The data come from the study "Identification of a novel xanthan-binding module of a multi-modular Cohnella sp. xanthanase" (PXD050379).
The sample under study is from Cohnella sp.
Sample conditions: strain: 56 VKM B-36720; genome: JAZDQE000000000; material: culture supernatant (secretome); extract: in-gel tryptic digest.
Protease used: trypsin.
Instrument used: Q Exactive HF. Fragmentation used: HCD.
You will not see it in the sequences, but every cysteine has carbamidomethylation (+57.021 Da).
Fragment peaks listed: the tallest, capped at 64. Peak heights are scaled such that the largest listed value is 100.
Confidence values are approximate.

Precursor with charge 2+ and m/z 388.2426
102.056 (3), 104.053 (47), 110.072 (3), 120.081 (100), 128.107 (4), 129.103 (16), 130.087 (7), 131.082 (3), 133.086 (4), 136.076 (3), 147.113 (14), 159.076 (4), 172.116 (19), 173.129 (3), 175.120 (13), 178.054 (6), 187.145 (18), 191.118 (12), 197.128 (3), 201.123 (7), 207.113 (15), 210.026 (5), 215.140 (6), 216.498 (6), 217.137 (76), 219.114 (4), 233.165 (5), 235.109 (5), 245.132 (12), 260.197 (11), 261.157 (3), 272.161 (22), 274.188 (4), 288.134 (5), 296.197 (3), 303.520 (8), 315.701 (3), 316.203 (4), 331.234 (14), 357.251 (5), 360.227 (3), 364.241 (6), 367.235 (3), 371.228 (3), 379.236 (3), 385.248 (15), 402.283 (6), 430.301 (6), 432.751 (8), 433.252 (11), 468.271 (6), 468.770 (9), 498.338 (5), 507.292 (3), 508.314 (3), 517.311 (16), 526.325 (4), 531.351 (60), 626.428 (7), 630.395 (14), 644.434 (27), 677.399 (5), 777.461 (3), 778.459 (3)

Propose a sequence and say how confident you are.
MLTVAIK (99%)

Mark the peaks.
147.113 → y1 +K
260.197 → y2 +I
331.234 → y3 +A
430.301 → y4 +V
531.351 → y5 +T
644.434 → y6 +L
245.132 → b2 +ML
129.103 → y1-H2O
130.087 → y1-NH3
626.428 → y6-H2O
217.137 → a2
379.236 → precursor-H2O 2+
272.161 → internal TVA
385.248 → internal LTVA
104.053 → Imm-M

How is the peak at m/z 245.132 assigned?
That peak, m/z 245.132, is b2: the first 2 residues (ML), charge 1+.

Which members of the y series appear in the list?
y1, y2, y3, y4, y5 and y6.

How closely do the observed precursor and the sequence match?
Computed m/z 388.2409, giving +4.3 ppm error.

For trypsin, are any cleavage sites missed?
It has none.